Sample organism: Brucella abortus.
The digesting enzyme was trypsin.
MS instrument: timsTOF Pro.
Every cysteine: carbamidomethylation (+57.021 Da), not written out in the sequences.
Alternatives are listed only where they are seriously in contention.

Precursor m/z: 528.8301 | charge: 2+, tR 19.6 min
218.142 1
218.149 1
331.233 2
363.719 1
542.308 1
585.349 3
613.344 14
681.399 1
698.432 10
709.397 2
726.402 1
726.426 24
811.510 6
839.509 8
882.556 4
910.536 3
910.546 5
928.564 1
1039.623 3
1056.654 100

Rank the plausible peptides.
RNLTGAIIAK
Assignment confidence: 99%

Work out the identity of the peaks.
1056.654 precursor | 726.426 b(7) | 613.344 b(6) | 698.432 a(7) | 839.509 b(8) | 811.510 a(8) | 910.546 b(9) | 882.556 y(9)-18 | 585.349 a(6) | 709.397 b(7)-17 | 331.233 y(3) | 218.149 y(2) | 542.308 b(5) | 363.719 b(7)^2